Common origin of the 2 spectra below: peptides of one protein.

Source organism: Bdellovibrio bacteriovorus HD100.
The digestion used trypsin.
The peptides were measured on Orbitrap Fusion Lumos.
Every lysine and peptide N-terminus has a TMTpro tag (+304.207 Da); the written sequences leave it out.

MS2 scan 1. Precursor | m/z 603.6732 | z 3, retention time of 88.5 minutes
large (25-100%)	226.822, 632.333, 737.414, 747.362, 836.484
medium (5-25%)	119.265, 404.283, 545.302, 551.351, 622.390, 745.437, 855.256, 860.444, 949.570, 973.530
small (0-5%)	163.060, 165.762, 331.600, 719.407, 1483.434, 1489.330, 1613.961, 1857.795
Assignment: VFADVLIDSGALER (0.99)
Assignments: 404.283 -> b1; 545.302 -> y5; 551.351 -> b2; 622.390 -> b3; 632.333 -> y6; 719.407 -> b4-H2O; 737.414 -> b4; 747.362 -> y7; 836.484 -> b5; 860.444 -> y8; 949.570 -> b6; 973.530 -> y9

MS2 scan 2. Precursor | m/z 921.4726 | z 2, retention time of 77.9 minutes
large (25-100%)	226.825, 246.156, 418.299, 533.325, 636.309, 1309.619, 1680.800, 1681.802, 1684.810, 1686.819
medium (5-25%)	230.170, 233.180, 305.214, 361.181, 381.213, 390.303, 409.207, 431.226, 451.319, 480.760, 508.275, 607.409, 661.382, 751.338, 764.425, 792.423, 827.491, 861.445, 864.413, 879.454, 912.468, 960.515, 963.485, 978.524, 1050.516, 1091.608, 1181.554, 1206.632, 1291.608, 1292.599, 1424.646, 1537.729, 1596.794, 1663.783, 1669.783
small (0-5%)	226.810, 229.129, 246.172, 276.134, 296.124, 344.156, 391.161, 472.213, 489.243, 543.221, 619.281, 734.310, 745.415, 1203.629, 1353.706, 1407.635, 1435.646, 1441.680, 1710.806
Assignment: LDQMSVIDFQDAR (0.99)
Assignments: 229.129 -> y2-NH3; 246.156 -> y2; 276.134 -> FQ internal; 305.214 -> intact tag; 344.156 -> y3-NH3; 361.181 -> y3; 390.303 -> a1; 391.161 -> DFQ internal; 418.299 -> b1; 472.213 -> y4-NH3; 489.243 -> y4; 533.325 -> b2; 619.281 -> y5-NH3; 636.309 -> y5; 661.382 -> b3; 734.310 -> y6-NH3; 751.338 -> y6; 764.425 -> a4; 792.423 -> b4; 861.445 -> b5-H2O; 864.413 -> y7; 879.454 -> b5; 912.468 -> p-H2O(2+); 960.515 -> b6-H2O; 963.485 -> y8; 978.524 -> b6; 1050.516 -> y9; 1091.608 -> b7; 1181.554 -> y10; 1206.632 -> b8; 1291.608 -> y11-H2O; 1292.599 -> y11-NH3; 1309.619 -> y11; 1353.706 -> b9; 1407.635 -> y12-NH3; 1424.646 -> y12; 1596.794 -> b11

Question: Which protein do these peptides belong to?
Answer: Aminoglycoside phosphotransferase domain-containing protein (Bd0154, Q6MRD4).

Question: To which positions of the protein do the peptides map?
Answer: LDQMSVIDFQDAR (214-226), VFADVLIDSGALER (328-341).

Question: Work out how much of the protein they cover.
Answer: 27 out of 346 residues (8%).